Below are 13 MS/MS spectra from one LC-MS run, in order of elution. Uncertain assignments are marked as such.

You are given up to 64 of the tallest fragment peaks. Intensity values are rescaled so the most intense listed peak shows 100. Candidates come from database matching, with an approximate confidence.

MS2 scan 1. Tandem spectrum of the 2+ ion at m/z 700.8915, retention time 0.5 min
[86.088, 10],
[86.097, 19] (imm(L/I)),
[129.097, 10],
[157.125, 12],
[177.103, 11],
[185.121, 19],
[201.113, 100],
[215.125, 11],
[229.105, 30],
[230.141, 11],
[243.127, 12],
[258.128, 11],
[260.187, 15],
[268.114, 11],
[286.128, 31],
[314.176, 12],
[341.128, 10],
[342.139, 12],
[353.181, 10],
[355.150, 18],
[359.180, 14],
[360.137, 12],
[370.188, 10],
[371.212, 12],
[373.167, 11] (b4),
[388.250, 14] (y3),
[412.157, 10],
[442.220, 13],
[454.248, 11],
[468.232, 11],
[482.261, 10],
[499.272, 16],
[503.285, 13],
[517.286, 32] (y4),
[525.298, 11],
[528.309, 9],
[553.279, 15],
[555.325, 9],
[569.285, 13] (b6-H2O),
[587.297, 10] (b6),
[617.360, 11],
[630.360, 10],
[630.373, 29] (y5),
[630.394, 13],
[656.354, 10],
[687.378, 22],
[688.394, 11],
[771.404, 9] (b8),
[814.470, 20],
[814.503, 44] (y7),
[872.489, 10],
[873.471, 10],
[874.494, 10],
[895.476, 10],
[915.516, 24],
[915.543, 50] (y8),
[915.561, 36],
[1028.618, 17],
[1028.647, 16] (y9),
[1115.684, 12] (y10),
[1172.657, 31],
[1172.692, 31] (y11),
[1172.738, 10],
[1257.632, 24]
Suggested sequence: DIGSLTLALEQLK - confident, 99%
Mods: none; Calculated monoisotopic mass: 1399.7922 Da; Precursor mass error: -17.0 ppm; Matched intensity: 26%; Backbone bonds with an ion: 8 of 12; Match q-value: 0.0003; From protein: Exodeoxyribonuclease 7 large subunit (xseA, O25039)

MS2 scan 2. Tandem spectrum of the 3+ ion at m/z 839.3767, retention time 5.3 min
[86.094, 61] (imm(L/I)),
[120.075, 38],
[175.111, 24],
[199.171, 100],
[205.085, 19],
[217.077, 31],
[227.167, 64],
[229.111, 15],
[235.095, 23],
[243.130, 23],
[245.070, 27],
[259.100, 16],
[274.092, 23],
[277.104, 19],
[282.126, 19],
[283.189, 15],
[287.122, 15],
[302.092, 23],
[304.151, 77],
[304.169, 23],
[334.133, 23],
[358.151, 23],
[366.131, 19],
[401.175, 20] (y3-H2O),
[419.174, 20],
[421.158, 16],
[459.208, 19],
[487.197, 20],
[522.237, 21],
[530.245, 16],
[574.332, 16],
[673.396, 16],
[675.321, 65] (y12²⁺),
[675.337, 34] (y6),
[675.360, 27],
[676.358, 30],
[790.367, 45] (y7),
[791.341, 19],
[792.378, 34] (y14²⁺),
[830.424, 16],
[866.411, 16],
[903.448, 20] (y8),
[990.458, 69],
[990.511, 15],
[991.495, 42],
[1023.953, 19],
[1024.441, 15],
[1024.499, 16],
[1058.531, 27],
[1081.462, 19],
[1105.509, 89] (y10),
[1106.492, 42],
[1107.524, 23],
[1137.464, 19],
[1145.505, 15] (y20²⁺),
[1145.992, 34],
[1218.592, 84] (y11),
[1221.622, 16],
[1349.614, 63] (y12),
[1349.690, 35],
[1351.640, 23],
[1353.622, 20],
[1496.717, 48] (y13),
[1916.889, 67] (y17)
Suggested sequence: LLEDEGFESFMIDSLDGAKDER - fairly confident, 90%
Mods: none; Calculated monoisotopic mass: 2515.1424 Da; Precursor mass error: -13.6 ppm; Matched intensity: 32%; Backbone bonds with an ion: 10 of 21; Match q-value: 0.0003

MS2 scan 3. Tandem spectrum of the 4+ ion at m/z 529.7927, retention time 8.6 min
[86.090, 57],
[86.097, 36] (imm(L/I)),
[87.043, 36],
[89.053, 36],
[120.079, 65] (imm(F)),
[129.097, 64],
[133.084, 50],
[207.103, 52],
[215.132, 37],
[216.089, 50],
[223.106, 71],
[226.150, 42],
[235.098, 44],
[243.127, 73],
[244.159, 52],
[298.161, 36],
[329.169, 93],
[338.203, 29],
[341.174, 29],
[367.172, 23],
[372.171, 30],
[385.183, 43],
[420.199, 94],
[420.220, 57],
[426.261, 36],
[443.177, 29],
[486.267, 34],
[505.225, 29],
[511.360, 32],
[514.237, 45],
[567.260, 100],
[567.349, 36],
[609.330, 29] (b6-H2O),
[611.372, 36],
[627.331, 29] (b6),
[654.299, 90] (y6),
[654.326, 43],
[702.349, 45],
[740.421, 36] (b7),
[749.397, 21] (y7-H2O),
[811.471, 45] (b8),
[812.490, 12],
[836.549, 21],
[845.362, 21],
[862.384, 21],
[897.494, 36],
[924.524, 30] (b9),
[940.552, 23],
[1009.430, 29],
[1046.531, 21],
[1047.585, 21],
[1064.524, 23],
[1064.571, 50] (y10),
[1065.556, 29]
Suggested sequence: AALEEILALKPSLLSFSADK - tentative, 60%; AALEEILALKPSLISFSADK - doubtful, 30%
These differ only by I and L, which have the same mass.

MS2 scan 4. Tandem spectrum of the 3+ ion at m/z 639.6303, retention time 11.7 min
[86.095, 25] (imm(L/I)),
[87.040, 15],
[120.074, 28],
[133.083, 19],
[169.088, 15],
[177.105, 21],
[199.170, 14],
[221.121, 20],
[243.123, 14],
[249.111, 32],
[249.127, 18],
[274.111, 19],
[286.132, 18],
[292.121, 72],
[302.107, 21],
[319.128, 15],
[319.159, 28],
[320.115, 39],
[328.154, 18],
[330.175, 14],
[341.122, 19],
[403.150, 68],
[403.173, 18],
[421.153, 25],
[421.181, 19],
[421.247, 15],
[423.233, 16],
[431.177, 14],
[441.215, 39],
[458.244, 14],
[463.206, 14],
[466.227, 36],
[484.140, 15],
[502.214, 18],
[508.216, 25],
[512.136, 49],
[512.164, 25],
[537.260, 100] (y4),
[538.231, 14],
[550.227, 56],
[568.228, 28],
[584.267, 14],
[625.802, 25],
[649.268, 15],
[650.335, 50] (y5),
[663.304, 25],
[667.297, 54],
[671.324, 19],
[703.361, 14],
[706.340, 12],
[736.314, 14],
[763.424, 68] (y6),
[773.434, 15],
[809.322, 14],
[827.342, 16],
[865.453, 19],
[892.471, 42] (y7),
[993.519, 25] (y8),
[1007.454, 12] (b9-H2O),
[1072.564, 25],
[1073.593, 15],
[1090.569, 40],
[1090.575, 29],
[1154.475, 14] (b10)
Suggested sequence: DDNPQEPKTEIIENFK - fairly confident, 85%; DDNPQEKPTEIIENFK - doubtful, 5%
These differ by one swap of neighbours.
Mods: none; Calculated monoisotopic mass: 1915.9163 Da; Precursor mass error: -24.6 ppm; Matched intensity: 20%; Backbone bonds with an ion: 5 of 15; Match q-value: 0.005; From protein: site-specific DNA-methyltransferase (adenine-specific) (AA973_06740, A0A1A9H9W2)

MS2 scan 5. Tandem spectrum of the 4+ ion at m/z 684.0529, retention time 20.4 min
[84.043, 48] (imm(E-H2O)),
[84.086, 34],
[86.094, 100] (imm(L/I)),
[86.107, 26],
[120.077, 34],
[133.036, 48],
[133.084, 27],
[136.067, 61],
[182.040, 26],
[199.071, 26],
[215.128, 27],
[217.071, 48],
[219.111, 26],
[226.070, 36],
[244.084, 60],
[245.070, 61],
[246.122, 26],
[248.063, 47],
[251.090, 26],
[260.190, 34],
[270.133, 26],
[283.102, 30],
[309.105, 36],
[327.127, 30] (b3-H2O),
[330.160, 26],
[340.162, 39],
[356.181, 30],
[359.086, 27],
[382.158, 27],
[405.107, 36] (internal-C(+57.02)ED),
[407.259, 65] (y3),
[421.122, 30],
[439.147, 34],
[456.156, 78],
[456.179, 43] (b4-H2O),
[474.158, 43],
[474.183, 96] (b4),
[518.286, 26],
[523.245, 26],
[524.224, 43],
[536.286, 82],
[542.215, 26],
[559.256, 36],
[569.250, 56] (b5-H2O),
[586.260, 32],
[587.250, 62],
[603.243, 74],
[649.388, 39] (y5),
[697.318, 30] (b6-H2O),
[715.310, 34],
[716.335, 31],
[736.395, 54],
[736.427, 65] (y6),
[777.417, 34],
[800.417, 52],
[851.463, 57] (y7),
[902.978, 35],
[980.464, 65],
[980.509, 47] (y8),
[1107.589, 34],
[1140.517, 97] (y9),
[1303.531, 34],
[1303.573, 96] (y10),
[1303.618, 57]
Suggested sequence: ETNEIQSC(+57.02)LNQIYC(+57.02)EDSLEFLK - fairly confident, 90%
Mods: carbamidomethylation on C8 and carbamidomethylation on C14; Calculated monoisotopic mass: 2732.2309 Da; Precursor mass error: -17.7 ppm; Matched intensity: 32%; Backbone bonds with an ion: 8 of 21; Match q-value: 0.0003

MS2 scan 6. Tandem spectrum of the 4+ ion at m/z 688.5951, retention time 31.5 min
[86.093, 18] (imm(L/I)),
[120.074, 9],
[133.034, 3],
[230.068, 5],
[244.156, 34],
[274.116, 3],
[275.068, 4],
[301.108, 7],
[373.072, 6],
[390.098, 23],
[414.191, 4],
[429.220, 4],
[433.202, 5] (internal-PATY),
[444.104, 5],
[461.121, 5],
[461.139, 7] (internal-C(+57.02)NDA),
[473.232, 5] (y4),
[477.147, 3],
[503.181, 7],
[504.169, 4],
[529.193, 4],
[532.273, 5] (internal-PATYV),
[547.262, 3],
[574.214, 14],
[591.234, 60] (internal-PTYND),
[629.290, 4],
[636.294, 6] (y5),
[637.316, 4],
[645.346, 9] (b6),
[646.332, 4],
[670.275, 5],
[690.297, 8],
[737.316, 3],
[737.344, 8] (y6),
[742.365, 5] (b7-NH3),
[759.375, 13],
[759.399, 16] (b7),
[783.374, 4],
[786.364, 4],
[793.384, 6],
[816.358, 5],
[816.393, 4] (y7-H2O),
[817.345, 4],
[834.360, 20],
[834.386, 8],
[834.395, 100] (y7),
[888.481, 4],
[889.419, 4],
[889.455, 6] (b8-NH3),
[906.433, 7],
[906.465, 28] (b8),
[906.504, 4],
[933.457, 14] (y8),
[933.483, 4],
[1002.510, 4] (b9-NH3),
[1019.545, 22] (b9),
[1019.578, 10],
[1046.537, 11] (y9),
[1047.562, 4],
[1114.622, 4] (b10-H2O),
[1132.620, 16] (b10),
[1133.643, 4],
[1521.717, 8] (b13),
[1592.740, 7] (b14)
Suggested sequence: LPATYVNFLLC(+57.02)NDALIVPTYNDPK - fairly confident, 90%
Mods: carbamidomethylation on C11; Calculated monoisotopic mass: 2750.3989 Da; Precursor mass error: -17.3 ppm; Matched intensity: 57%; Backbone bonds with an ion: 13 of 23; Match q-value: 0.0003

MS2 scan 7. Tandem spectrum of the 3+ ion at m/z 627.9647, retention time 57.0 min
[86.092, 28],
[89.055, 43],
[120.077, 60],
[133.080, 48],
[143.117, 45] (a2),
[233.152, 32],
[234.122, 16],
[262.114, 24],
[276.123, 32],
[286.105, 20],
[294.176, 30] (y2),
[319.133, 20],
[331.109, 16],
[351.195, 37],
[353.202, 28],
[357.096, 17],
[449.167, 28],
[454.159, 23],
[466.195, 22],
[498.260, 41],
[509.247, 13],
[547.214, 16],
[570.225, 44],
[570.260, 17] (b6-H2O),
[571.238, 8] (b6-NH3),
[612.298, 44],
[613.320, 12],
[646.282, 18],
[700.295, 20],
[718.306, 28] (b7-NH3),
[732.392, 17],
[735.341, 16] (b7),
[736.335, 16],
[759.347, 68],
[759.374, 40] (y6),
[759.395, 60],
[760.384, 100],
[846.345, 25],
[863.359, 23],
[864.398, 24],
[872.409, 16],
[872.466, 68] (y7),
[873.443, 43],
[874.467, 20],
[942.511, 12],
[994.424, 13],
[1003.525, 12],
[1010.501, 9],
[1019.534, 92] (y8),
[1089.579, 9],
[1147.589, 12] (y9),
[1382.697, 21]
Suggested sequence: AVDNTSFQFLFNFGFK - fairly confident, 90%
Mods: none; Calculated monoisotopic mass: 1880.9097 Da; Precursor mass error: -19.9 ppm; Matched intensity: 23%; Backbone bonds with an ion: 5 of 15; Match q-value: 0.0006; From protein: Outer membrane protein (F7218_01095, A0A7K1NYL6)

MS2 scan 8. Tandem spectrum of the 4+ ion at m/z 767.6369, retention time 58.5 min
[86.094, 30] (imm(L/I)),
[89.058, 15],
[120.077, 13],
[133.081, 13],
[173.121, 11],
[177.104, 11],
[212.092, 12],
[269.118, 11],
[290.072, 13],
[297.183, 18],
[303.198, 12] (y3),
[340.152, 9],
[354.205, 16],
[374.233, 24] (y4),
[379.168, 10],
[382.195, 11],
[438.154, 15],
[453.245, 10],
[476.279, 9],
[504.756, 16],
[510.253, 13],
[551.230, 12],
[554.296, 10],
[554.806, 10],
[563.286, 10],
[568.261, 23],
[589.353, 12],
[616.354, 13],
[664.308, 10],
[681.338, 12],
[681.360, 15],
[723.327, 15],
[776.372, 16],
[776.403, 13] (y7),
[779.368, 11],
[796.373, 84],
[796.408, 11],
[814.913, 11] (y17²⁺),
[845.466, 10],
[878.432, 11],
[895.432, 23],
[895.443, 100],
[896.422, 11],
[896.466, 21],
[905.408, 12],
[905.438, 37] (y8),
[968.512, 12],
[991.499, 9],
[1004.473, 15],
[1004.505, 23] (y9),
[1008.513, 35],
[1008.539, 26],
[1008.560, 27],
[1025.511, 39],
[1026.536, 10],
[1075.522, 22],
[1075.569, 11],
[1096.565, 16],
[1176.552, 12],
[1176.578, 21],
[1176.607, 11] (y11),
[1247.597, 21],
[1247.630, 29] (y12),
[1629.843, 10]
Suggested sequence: (+42.01)-MDQEILDVLIVGAGPGGIATAVEC(+57.02)EIAGVK - fairly confident, 90%
Mods: acetylation on the N-terminus and carbamidomethylation on C24; Calculated monoisotopic mass: 3066.5617 Da; Precursor mass error: -14.1 ppm; Matched intensity: 17%; Backbone bonds with an ion: 8 of 29; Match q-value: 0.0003

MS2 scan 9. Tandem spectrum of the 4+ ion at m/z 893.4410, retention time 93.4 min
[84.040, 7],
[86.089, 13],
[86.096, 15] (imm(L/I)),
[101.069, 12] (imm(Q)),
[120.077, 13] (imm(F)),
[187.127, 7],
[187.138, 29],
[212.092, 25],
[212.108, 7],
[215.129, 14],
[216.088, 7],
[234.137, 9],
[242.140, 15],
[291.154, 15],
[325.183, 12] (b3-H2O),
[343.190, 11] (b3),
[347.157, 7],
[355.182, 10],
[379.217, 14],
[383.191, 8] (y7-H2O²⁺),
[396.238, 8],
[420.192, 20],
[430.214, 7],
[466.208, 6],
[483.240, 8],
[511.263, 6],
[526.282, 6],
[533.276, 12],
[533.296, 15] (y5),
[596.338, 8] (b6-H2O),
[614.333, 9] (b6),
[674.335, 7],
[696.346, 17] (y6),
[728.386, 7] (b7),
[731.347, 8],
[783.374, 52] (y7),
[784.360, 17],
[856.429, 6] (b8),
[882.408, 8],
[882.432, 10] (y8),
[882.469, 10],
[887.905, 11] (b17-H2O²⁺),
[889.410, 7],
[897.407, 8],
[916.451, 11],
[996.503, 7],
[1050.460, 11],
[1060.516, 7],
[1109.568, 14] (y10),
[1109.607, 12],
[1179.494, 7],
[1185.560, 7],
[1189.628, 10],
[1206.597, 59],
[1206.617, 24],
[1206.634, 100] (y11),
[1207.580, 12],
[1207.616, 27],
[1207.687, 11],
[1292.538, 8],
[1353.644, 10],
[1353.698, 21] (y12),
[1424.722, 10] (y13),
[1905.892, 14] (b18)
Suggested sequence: TLQSALNQGDFKDESSAILQAFPNLVSYIEGSK - fairly confident, 90%
Mods: none; Calculated monoisotopic mass: 3569.7890 Da; Precursor mass error: -15.1 ppm; Matched intensity: 40%; Backbone bonds with an ion: 13 of 32; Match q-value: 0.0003; From protein: Bifunctional enzyme IspD/IspF (ispDF, A0AAE7ASN1)

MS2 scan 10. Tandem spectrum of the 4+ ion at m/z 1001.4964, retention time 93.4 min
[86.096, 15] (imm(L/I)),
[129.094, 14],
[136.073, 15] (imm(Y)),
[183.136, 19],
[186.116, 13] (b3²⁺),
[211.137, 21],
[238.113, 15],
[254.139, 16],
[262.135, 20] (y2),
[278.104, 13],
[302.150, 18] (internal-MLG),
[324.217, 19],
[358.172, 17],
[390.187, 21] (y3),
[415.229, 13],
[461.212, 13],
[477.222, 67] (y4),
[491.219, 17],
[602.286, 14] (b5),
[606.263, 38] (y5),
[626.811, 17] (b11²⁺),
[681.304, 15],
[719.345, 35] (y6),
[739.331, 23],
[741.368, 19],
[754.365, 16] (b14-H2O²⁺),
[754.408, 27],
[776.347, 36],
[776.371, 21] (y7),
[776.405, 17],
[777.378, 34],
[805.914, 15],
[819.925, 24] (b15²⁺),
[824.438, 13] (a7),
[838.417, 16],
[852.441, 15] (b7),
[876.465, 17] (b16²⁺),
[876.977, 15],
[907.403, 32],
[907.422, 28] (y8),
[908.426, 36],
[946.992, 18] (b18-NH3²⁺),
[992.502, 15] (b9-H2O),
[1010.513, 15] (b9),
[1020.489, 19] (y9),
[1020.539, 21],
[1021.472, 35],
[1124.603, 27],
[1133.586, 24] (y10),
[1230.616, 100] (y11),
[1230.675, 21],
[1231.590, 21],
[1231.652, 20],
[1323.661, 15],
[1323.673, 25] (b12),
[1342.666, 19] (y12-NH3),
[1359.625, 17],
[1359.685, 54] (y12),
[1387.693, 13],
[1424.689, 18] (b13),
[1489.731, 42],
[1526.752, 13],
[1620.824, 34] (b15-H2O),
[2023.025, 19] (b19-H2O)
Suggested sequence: KLEC(+57.02)AHISALEATTLLGTMLGGYNVEPLIMGLESQDK - confident, 99%
Mods: carbamidomethylation on C4; Calculated monoisotopic mass: 4002.0152 Da; Precursor mass error: -14.7 ppm; Matched intensity: 52%; Backbone bonds with an ion: 20 of 36; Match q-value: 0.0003

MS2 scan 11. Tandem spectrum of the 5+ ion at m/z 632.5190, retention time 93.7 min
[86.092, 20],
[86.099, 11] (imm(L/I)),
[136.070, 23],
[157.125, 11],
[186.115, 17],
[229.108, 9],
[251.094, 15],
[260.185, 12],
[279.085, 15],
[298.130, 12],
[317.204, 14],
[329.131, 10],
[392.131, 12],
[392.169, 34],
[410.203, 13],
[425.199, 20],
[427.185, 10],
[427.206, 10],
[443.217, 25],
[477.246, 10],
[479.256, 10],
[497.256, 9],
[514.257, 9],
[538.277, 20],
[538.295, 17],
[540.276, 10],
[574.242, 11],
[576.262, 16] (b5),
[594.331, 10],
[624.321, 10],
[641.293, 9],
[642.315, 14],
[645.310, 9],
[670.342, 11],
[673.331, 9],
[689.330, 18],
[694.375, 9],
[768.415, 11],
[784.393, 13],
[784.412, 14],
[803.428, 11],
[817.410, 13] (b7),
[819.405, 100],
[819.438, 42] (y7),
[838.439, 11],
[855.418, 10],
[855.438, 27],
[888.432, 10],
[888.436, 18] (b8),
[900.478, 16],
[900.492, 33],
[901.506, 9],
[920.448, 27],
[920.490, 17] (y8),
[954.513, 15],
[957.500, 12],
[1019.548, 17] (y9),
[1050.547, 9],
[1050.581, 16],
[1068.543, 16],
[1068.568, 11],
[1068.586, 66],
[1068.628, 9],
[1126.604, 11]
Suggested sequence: ALFEDIQAVIAEQLNVDAAQVTPEAEFVK - tentative, 60%

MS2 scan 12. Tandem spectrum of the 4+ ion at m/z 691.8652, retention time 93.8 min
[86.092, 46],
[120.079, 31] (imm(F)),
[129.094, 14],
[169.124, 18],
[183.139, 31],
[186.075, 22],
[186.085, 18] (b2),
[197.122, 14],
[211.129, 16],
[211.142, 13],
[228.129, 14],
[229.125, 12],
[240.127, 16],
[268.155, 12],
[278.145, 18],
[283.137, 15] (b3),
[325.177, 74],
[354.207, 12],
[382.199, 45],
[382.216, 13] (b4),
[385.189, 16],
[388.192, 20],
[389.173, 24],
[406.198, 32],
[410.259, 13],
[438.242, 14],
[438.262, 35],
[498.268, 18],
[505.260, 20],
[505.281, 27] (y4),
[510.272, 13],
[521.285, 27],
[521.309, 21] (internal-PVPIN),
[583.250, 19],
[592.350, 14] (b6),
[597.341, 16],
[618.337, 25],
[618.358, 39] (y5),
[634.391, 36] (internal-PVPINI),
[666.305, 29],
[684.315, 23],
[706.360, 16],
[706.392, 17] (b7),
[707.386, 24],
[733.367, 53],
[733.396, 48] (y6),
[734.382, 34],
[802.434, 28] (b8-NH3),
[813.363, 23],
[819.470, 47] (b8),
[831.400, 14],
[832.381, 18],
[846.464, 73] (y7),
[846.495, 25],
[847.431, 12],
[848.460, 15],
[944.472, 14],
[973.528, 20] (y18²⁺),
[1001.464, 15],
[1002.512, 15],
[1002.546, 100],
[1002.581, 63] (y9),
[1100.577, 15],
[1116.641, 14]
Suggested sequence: ANPVPINIPIGAEDTFIGVIDLVQMK - fairly confident, 90%
Mods: none; Calculated monoisotopic mass: 2763.4881 Da; Precursor mass error: -20.4 ppm; Matched intensity: 31%; Backbone bonds with an ion: 11 of 25; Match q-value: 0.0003; From protein: Elongation factor G (fusA, P56002)

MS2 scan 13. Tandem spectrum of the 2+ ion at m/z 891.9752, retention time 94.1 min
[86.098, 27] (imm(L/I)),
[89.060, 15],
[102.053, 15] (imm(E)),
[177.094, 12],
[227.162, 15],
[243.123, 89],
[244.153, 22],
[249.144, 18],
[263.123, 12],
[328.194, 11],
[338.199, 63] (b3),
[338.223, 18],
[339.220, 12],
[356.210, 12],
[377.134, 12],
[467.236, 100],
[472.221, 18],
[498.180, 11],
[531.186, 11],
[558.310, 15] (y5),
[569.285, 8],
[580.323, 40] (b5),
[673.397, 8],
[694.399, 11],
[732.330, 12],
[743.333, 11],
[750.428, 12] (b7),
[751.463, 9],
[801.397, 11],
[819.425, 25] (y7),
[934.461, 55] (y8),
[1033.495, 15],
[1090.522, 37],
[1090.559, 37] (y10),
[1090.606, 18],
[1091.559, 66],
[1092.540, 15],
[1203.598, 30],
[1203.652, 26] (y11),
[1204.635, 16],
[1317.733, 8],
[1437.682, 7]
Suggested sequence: (-17.03)-QILELIGVDFNLNSPK - fairly confident, 90%
Mods: cyclisation to pyroglutamate on the N-terminus; Calculated monoisotopic mass: 1781.9564 Da; Precursor mass error: -11.5 ppm; Matched intensity: 32%; Backbone bonds with an ion: 7 of 15; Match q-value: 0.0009; From protein: DNA polymerase I (polA, P56105)

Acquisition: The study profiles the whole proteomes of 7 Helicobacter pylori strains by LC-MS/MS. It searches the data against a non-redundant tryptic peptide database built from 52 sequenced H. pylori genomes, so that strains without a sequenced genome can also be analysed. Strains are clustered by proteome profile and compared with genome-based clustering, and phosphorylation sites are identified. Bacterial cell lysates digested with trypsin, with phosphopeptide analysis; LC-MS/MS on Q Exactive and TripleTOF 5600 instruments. Conditions of this sample: organism: Helicobacter pylori. Peptides were produced with trypsin as the protease.